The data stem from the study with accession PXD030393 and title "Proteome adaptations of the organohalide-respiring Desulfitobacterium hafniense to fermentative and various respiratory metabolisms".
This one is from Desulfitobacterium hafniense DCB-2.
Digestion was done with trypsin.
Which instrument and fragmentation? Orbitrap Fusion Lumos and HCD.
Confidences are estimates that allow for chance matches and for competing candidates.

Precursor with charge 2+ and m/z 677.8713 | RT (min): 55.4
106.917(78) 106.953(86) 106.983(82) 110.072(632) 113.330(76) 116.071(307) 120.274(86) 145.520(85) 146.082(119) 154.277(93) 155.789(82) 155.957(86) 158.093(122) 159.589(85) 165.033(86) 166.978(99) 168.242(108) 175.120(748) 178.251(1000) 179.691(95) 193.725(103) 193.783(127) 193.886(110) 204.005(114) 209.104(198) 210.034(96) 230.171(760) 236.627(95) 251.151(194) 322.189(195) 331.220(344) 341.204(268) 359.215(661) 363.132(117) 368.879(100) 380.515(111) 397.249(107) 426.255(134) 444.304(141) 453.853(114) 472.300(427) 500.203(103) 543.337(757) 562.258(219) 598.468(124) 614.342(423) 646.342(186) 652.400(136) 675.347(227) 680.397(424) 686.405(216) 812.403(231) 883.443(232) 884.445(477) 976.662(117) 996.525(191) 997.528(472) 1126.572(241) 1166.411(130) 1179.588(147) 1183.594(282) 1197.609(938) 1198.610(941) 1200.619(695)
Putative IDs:
1. [TMT6plex]-EIAHLGSNER, high
Mods: a TMT 6/10/11-plex tag on the N-terminus
Molecular formula: C54[13C]4H96N17[15N]O19
Theoretical neutral mass: 1353.7204 Da
Error: +5.7 ppm
Matched intensity: 40%
Bonds covered: 6 of 9
Source protein: PAS modulated sigma54 specific transcriptional regulator, Fis family (Dhaf_1727, B8FPV9)
Location: 271-280
Protein's organism: Desulfitobacterium hafniense
Peak labels: 110.072 imm(H) | 158.093 y1-NH3 | 175.120 y1 | 230.171 whole tag | 322.189 internal-IAH | 331.220 a1 | 359.215 b1 | 397.249 b5^2 | 444.304 a2 | 472.300 b2 | 543.337 b3 | 562.258 y5 | 652.400 a4 | 675.347 y6 | 680.397 b4 | 812.403 y7 | 883.443 y8 | 996.525 y9